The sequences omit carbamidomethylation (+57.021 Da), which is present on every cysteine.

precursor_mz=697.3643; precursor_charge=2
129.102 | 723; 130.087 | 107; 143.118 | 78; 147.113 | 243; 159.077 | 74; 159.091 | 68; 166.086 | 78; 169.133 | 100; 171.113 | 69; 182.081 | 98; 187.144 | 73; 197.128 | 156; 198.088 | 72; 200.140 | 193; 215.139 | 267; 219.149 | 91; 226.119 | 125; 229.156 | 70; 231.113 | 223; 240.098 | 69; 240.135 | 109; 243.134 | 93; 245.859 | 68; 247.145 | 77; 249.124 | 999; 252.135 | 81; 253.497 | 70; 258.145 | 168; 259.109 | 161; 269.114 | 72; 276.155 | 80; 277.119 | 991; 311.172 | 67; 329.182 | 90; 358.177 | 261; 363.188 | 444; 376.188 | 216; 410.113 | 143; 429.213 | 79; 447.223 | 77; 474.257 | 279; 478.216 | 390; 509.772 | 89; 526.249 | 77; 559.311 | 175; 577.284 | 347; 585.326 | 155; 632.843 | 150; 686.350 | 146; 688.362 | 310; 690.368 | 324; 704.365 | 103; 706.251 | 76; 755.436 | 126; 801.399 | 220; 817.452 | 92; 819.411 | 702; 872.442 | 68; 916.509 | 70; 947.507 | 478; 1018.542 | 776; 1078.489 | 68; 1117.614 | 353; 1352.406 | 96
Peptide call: EFVAKEIVDSEK
Estimated confidence: 99%
Mods: none; Matched intensity: 81%; Cleavages seen: 11 of 11; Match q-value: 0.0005; Protein: Pre-rRNA-processing protein pro-1 (pro-1, Q22006); Protein positions: 518-529; Taxon: Caenorhabditis elegans; Order taken from the database: none
Fragment matches: 129.102 [y_1-H2O]; 130.087 [y_1-NH3]; 143.118 [internal VA-CO]; 147.113 [y_1]; 171.113 [internal VA]; 200.140 [internal AK]; 215.139 [internal EI-CO]; 219.149 [internal FV-CO]; 243.134 [internal EI]; 247.145 [internal FV]; 249.124 [a_2]; 258.145 [y_2-H2O]; 259.109 [b_2-H2O]; 276.155 [y_2]; 277.119 [b_2]; 311.172 [internal AKE-H2O]; 329.182 [internal AKE]; 358.177 [b_3-H2O]; 363.188 [y_3]; 376.188 [b_3]; 429.213 [b_4-H2O]; 447.223 [b_4]; 474.257 [y_8++]; 478.216 [y_4]; 509.772 [y_9++]; 559.311 [y_10++]; 577.284 [y_5]; 632.843 [y_11++]; 686.350 [b_6-H2O]; 688.362 [prec-H2O++]; 690.368 [y_6]; 704.365 [b_6]; 801.399 [y_7-H2O]; 817.452 [b_7]; 819.411 [y_7]; 916.509 [b_8]; 947.507 [y_8]; 1018.542 [y_9]; 1117.614 [y_10]

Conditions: Species of origin: Caenorhabditis elegans. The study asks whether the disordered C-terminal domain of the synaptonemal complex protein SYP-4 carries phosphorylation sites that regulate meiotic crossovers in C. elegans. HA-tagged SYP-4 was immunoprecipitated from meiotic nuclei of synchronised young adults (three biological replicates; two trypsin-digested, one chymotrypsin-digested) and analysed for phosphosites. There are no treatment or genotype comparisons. Sample details: strain: syp-4::ha(ie29); gfp::cosa-1(meIs8); genotype: HA-tagged SYP-4, GFP-tagged COSA-1; material: meiotic nuclei from germline; time: young adult (48 hours after L1); medium: peptone-enriched nematode growth medium with E. coli OP50; treatment: bait: anti-HA antibody (SYP-4::HA); extract: anti-HA immunoprecipitation, in-gel digestion. The peptides come from proteins digested with chymotrypsin.